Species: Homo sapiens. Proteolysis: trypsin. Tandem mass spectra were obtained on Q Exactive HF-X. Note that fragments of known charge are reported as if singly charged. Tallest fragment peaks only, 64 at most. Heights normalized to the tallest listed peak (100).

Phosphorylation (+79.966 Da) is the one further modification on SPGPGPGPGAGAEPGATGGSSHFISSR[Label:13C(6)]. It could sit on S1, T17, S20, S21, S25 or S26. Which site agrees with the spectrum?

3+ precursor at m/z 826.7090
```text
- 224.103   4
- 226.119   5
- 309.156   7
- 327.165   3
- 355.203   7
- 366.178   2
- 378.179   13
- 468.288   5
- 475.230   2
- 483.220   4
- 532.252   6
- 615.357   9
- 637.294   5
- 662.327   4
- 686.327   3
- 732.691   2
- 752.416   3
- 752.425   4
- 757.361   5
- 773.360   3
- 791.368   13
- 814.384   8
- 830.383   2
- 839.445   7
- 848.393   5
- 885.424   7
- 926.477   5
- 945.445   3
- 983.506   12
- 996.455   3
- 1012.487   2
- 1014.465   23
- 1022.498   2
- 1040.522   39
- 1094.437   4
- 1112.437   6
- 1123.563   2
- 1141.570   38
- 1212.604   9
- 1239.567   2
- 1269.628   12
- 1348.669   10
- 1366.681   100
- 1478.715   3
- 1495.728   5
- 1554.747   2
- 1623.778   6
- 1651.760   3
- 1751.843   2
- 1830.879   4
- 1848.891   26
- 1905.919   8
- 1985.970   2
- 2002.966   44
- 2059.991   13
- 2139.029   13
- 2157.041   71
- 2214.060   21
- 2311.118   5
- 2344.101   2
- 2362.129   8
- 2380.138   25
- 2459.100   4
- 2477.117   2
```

y_14 at 1366.681, y_22 at 2002.966 and y_24 at 2157.041 will fit S1 but will not fit T17. Ion evidence (y_14 at 1366.681, y_22 at 2002.966 and y_24 at 2157.041) fits S1, not S20. On the basis of y_14 at 1366.681, y_22 at 2002.966 and y_24 at 2157.041, the site that fits is S1, not S21. Answer: S1 (S[Phospho]PGPGPGPGAGAEPGATGGSSHFISSR[Label:13C(6)]).

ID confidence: high, 99%
Annotated peaks: {"355.203": "y_3 +SSR[Label:13C(6)]", "468.288": "y_4 +I", "615.357": "y_5 +F", "752.416": "y_6 +H", "839.445": "y_7 +S", "926.477": "y_8 +S", "983.506": "y_9 +G", "1040.522": "y_10 +G", "1141.570": "y_11 +T", "1212.604": "y_12 +A", "1269.628": "y_13 +G", "1366.681": "y_14 +P", "1495.728": "y_15 +E", "1623.778": "y_17 +GA", "1751.843": "y_19 +GA", "1848.891": "y_20 +P", "1905.919": "y_21 +G", "2002.966": "y_22 +P", "2059.991": "y_23 +G", "2157.041": "y_24 +P", "2214.060": "y_25 +G", "2311.118": "y_26 +P", "1112.437": "b_13", "1123.563": "y_11-H2O", "1348.669": "y_14-H2O", "1830.879": "y_20-H2O", "2139.029": "y_24-H2O", "224.103": "b_3-H3PO4", "378.179": "b_5-H3PO4", "475.230": "b_6-H3PO4", "532.252": "b_7-H3PO4", "686.327": "b_9-H3PO4", "757.361": "b_10-H3PO4", "814.384": "b_11-H3PO4", "885.424": "b_12-H3PO4", "1014.465": "b_13-H3PO4", "1094.437": "b_13-H2O", "1239.567": "b_16-H3PO4", "226.119": "internal PGA", "309.156": "internal PGPG", "327.165": "internal PGAT", "483.220": "internal PGAGAE"}